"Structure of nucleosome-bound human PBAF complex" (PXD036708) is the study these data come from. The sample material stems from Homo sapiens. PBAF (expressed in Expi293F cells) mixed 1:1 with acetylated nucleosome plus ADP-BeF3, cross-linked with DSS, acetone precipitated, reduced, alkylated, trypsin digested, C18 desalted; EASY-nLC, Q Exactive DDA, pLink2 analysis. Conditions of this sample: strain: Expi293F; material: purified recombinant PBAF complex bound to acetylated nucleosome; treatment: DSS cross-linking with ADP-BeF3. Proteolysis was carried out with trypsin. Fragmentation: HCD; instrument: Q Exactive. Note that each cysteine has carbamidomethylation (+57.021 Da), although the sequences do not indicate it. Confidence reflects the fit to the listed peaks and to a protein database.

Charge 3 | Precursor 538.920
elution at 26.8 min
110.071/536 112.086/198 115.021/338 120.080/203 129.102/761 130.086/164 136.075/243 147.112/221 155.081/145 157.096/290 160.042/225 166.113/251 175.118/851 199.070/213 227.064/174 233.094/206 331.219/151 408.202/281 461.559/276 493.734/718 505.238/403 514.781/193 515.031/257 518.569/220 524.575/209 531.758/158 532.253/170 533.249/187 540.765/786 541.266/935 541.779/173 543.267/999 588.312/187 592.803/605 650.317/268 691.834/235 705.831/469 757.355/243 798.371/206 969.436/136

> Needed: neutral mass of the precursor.
Neutral mass = 3 × (m/z − 1.00728) = 1613.738 Da.

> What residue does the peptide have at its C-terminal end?
R = arginine.

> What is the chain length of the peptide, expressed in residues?
It has 14 residues.

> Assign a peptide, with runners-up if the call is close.
TMT[-18.0106]DVVGNPEEERR
ID confidence: strong

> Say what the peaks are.
  175.118 y1
  331.219 y2
  166.113 y2(2+)
  408.202 y6(2+)
  493.734 y8(2+)
  543.267 y9(2+)
  592.803 y10(2+)
  650.317 y11(2+)
  691.834 y12(2+)
  461.559 y12(3+)
  757.355 y13(2+)
  505.238 y13(3+)
  233.094 b2
  798.371 y6-17
  969.436 y8-17
  533.249 prec-17(3+)
  112.086 immonium R-17